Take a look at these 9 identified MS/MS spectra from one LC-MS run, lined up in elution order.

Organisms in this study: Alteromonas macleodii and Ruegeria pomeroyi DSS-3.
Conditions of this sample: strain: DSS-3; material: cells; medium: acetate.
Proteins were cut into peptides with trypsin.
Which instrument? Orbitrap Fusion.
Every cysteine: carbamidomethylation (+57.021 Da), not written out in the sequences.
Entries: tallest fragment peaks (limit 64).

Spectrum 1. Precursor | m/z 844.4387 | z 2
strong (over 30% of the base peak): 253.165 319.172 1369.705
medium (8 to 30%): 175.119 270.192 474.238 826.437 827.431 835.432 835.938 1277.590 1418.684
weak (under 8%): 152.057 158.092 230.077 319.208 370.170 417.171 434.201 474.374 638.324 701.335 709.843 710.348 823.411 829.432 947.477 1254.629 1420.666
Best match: LRPSGQSSLAVSADGSR [90%]
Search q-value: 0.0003
Species: Ruegeria pomeroyi
Annotated peaks: 175.12 y1, 319.17 y3, 434.20 y4, 1418.68 y15, 709.84 y15²⁺, 270.19 b2, 1369.71 b14, 158.09 y1-NH3, 417.17 y4-NH3, 701.34 y15-NH3²⁺, 253.17 b2-NH3, 835.43 precursor-H2O²⁺, 370.17 int. PSGQ, 710.35 y15²⁺ M+1, 835.94 precursor-H2O²⁺ M+1

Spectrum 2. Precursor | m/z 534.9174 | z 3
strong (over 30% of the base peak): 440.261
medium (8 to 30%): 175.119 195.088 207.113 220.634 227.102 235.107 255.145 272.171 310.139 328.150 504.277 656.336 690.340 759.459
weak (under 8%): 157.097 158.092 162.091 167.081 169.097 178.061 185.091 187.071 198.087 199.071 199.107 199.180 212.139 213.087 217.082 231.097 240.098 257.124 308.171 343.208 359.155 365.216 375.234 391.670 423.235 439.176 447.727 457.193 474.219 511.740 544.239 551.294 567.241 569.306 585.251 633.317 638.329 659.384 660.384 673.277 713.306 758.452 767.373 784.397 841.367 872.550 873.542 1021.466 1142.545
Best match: FSPETEQQSEPAPR [99%]
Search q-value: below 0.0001
Species: Ruegeria pomeroyi
Annotated peaks: 175.12 y1, 272.17 y2, 343.21 y3, 440.26 y4, 220.63 y4²⁺, 569.31 y5, 656.34 y6, 784.40 y7, 1142.55 y10, 235.11 b2, 158.09 y1-NH3, 255.15 y2-NH3, 423.24 y4-NH3, 551.29 y5-H2O, 638.33 y6-H2O, 767.37 y7-NH3, 447.73 y8-H2O²⁺, 544.24 b5-H2O, 673.28 b6-H2O, 207.11 a2, 157.10 int. SP-CO, 167.08 int. SP-H2O, 169.10 int. PA, 185.09 int. SP, 199.07 int. SE-H2O, 199.11 int. PE-CO, 213.09 int. ET-H2O, 217.08 int. SE, 227.10 int. PE, 231.10 int. ET, 257.12 int. QQ, 310.14 int. PET-H2O, 328.15 int. PET, 359.16 int. TEQ, 457.19 int. PETE, 585.25 int. PETEQ, 713.31 int. PETEQQ

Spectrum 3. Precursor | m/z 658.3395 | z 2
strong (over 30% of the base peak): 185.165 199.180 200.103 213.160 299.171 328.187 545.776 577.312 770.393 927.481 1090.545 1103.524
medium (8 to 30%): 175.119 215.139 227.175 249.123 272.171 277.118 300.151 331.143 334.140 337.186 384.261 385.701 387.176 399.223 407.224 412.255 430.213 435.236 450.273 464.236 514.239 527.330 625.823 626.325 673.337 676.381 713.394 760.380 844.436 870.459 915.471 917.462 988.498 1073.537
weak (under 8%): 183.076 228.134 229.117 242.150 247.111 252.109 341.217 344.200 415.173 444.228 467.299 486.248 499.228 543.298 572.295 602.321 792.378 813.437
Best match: VLDAFPTHYPR [90%]
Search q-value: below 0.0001
Species: Ruegeria pomeroyi
Annotated peaks: 175.12 y1, 272.17 y2, 435.24 y3, 572.30 y4, 673.34 y5, 770.39 y6, 385.70 y6²⁺, 917.46 y7, 988.50 y8, 1103.52 y9, 213.16 b2, 328.19 b3, 399.22 b4, 185.17 a2, 334.14 int. DAF, 499.23 int. PTHY

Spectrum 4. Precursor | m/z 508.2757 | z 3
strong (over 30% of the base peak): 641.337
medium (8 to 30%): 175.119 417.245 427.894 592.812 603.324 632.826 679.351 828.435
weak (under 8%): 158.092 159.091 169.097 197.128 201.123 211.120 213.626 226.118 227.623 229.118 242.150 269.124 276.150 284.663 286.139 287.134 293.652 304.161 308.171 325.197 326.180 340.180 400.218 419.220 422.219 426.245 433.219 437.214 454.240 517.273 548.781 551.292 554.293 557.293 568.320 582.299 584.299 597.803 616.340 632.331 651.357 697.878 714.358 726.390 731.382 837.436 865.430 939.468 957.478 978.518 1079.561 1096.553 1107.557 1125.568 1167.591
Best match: AGLPAREPQWLER [99%]
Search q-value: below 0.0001
Species: Ruegeria pomeroyi
Annotated peaks: 175.12 y1, 304.16 y2, 417.25 y3, 603.32 y4, 731.38 y5, 828.44 y6, 957.48 y7, 557.29 y8²⁺, 592.81 y9²⁺, 641.34 y10²⁺, 427.89 y10³⁺, 697.88 y11²⁺, 726.39 y12²⁺, 242.15 b3, 158.09 y1-NH3, 287.13 y2-NH3, 400.22 y3-NH3, 293.65 y4-NH3²⁺, 714.36 y5-NH3, 939.47 y7-H2O, 1096.55 y8-NH3, 548.78 y8-NH3²⁺, 1167.59 y9-NH3, 584.30 y9-NH3²⁺, 632.33 y10-H2O²⁺, 632.83 y10-NH3²⁺, 169.10 int. PA, 226.12 int. PQ, 325.20 int. PAR, 454.24 int. PARE, 551.29 int. PAREP, 679.35 int. PAREPQ, 159.09 W immonium

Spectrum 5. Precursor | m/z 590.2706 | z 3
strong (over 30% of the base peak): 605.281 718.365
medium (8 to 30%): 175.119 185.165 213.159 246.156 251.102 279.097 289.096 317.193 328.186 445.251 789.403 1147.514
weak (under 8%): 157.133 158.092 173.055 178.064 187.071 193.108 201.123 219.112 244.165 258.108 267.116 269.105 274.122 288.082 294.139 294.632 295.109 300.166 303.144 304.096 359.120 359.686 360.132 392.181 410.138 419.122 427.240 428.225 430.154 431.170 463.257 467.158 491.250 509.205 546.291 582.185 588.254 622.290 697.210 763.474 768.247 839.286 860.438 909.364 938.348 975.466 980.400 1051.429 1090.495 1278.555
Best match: VIDYMGDDAAICQAAR [99%]
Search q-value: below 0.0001
Species: Ruegeria pomeroyi
Annotated peaks: 175.12 y1, 246.16 y2, 317.19 y3, 445.25 y4, 605.28 y5, 303.14 y5²⁺, 718.37 y6, 359.69 y6²⁺, 789.40 y7, 860.44 y8, 975.47 y9, 1090.50 y10, 1147.51 y11, 1278.56 y12, 213.16 b2, 328.19 b3, 491.25 b4, 622.29 b5, 909.36 b8, 980.40 b9, 1051.43 b10, 158.09 y1-NH3, 300.17 y3-NH3, 427.24 y4-H2O, 428.23 y4-NH3, 588.25 y5-NH3, 294.63 y5-NH3²⁺, 185.17 a2, 463.26 a4, 173.06 int. GD, 187.07 int. DA, 251.10 int. DY-CO, 258.11 int. DAA, 267.12 int. YM-CO, 274.12 int. IC, 279.10 int. DY, 288.08 int. GDD, 289.10 int. CQ, 295.11 int. YM, 304.10 int. MGD, 359.12 int. GDDA, 360.13 int. CQA, 392.18 int. IDY, 410.14 int. DYM, 419.12 int. MGDD, 431.17 int. CQAA, 467.16 int. DYMG

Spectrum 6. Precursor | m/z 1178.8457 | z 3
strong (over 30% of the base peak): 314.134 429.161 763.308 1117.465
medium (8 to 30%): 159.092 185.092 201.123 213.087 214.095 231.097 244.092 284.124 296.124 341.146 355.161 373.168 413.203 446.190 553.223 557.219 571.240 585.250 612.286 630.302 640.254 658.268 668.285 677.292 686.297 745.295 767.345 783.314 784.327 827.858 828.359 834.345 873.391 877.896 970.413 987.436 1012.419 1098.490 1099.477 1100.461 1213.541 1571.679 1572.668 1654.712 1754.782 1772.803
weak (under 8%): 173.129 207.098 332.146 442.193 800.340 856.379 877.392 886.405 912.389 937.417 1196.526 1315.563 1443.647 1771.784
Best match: WWGTVNENPETGAETVTETVSEPDAAPSEDQTS [90%]
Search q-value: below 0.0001
Species: Ruegeria pomeroyi
Annotated peaks: 207.10 y2, 763.31 y7, 834.35 y8, 1117.47 y11, 373.17 b2, 630.30 b5, 873.39 b7, 987.44 b8, 1213.54 b10, 1571.68 b14, 1771.78 b16, 745.30 y7-H2O, 355.16 b2-H2O, 612.29 b5-H2O, 856.38 b7-NH3, 970.41 b8-NH3, 1654.71 b15-H2O, 1754.78 b16-NH3, 284.12 int. PDA, 296.12 int. SEP-H2O, 314.13 int. SEP, 332.15 int. TET, 341.15 int. ENP, 413.20 int. VSEP, 429.16 int. SEPD, 442.19 int. NPET, 557.22 int. PSEDQ, 585.25 int. PETGAE, 658.27 int. PSEDQT, 159.09 W immonium, 1572.67 b14 M+1

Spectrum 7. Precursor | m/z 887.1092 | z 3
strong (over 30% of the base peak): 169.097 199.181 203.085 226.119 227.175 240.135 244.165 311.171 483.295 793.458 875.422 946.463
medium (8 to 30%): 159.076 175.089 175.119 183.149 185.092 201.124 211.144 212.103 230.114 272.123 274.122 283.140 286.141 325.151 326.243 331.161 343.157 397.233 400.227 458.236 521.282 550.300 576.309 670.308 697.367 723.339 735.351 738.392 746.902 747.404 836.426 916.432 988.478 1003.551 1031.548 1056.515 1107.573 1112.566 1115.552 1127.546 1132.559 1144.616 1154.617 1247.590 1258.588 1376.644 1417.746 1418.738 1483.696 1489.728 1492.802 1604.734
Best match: LSTTIANAYIQPQMAGYLSDFQAR [90%]
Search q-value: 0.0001
Species: Ruegeria pomeroyi
Annotated peaks: 175.12 y1, 521.28 y4, 723.34 y6, 836.43 y7, 1056.52 y9, 1127.55 y10, 1258.59 y11, 1483.70 y13, 201.12 b2, 1031.55 b10-NH3
Probable co-eluting peptide: MAASAADVINLDLEDSVAPSDKDSAR [z=3] - 203.09 b2, 274.12 b3, 576.31 y5, 875.42 y8, 946.46 y9, 1132.56 y11, 1247.59 y12, 1604.73 y15

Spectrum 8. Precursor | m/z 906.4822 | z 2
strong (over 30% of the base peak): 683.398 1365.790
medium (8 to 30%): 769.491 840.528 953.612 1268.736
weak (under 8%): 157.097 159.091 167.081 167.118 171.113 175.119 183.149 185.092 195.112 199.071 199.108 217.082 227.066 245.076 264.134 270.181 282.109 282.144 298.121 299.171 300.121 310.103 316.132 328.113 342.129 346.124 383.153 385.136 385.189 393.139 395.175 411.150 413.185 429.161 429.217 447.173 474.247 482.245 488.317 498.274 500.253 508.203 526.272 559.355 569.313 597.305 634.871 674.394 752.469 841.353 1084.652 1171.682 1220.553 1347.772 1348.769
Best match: EDTTPPSMLAPLASLLR [99%]
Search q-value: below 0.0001
Species: Ruegeria pomeroyi
Annotated peaks: 175.12 y1, 488.32 y4, 559.36 y5, 769.49 y7, 840.53 y8, 953.61 y9, 1084.65 y10, 1171.68 y11, 1268.74 y12, 634.87 y12²⁺, 1365.79 y13, 683.40 y13²⁺, 245.08 b2, 346.12 b3, 447.17 b4, 752.47 y7-NH3, 1347.77 y13-H2O, 1348.77 y13-NH3, 674.39 y13-H2O²⁺, 227.07 b2-H2O, 328.11 b3-H2O, 429.16 b4-H2O, 217.08 a2, 157.10 int. PS-CO, 167.08 int. PS-H2O, 167.12 int. PP-CO, 171.11 int. TP-CO, 185.09 int. PS, 195.11 int. PP, 199.11 int. TP, 264.13 int. PPS-H2O, 282.14 int. PPS, 298.12 int. PSM-H2O, 316.13 int. PSM, 413.19 int. PPSM, 429.22 int. PSML, 500.25 int. PSMLA, 526.27 int. PPSML, 597.31 int. PPSMLA

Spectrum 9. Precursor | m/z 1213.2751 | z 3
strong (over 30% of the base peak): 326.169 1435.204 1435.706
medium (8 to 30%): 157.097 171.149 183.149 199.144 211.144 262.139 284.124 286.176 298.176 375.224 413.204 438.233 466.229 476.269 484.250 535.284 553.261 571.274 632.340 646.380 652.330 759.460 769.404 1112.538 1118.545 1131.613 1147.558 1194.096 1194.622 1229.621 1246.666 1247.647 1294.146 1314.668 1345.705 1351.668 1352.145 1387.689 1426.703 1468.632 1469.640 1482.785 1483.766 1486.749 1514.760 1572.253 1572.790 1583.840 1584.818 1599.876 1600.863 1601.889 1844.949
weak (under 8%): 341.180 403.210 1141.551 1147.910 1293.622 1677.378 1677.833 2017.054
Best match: VVSPIDGTPADEAGIEAGDFITHVDGESVLGLTLDK [90%]
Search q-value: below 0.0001
Species: Ruegeria pomeroyi
Annotated peaks: 262.14 y2, 375.22 y3, 476.27 y4, 646.38 y6, 759.46 y7, 1131.61 y11, 1246.67 y12, 1345.71 y13, 1482.79 y14, 1583.84 y15, 1435.20 y28²⁺, 199.14 b2, 286.18 b3, 769.40 b8, 1229.62 y12-NH3, 1426.70 y28-NH3²⁺, 1572.79 b32-H2O²⁺, 171.15 a2, 284.12 int. PAD, 298.18 int. SPI, 326.17 int. PID, 413.20 int. SPID, 1435.71 y28²⁺ M+1